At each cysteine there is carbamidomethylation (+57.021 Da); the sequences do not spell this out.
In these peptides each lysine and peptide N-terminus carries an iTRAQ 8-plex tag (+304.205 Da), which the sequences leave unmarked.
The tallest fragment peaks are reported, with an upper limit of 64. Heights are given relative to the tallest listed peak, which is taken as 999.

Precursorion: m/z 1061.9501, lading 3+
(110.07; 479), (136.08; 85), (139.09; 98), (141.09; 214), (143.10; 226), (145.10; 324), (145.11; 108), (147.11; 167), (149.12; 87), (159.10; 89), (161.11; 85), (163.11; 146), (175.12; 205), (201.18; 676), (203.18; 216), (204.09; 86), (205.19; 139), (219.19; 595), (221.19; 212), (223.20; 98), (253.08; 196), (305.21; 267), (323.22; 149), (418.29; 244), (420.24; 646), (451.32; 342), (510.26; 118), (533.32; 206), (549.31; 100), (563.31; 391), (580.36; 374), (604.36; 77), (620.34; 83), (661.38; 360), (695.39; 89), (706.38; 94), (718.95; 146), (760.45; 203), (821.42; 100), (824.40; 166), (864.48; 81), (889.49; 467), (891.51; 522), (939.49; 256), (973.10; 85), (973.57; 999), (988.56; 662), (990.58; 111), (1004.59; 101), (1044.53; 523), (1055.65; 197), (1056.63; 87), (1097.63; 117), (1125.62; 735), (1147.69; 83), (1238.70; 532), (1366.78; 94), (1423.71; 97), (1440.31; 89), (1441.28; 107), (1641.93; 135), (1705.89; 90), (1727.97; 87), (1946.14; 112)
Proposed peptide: DIQVEVHIPPSIDKLPVDEK - confident
Molecular formula: C123[13C]21H239N34[15N]3O42 | Share of listed intensity explained: 51% | Cleavages seen: 14 of 19 | Taxon: Penaeus vannamei | Observed mass: 3182.828 Da
Peak identities:
(110.07; 479) (imm. H), (136.08; 85) (?), (139.09; 98) (?), (141.09; 214) (?), (143.10; 226) (?), (145.10; 324) (?), (145.11; 108) (?), (147.11; 167) (?), (149.12; 87) (?), (159.10; 89) (?), (161.11; 85) (?), (163.11; 146) (?), (175.12; 205) (?), (201.18; 676) (?), (203.18; 216) (?), (204.09; 86) (?), (205.19; 139) (?), (219.19; 595) (?), (221.19; 212) (?), (223.20; 98) (?), (253.08; 196) (?), (305.21; 267) (cleaved tag), (323.22; 149) (?), (418.29; 244) (?), (420.24; 646) (b1), (451.32; 342) (y1), (510.26; 118) (int(PPSID)), (533.32; 206) (b2), (549.31; 100) (?), (563.31; 391) (b7++), (580.36; 374) (y2), (604.36; 77) (?), (620.34; 83) (?), (661.38; 360) (b3), (695.39; 89) (y3), (706.38; 94) (?), (718.95; 146) (y7++), (760.45; 203) (b4), (821.42; 100) (?), (824.40; 166) (?), (864.48; 81) (?), (889.49; 467) (b5), (891.51; 522) (y5), (939.49; 256) (?), (973.10; 85) (?), (973.57; 999) (y12++), (988.56; 662) (b6), (990.58; 111) (?), (1004.59; 101) (y6), (1044.53; 523) (?), (1055.65; 197) (?), (1056.63; 87) (?), (1097.63; 117) (?), (1125.62; 735) (b7), (1147.69; 83) (?), (1238.70; 532) (b8), (1366.78; 94) (?), (1423.71; 97) (?), (1440.31; 89) (?), (1441.28; 107) (?), (1641.93; 135) (?), (1705.89; 90) (?), (1727.97; 87) (?), (1946.14; 112) (y12)

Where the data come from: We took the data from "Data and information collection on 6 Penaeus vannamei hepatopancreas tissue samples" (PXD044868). The biological material was derived from Penaeus vannamei. Sample conditions: material: hepatopancreas; treatment: white spot syndrome virus infection; time: 12 h post infection. The protease here was trypsin. These spectra were measured on Q Exactive HF.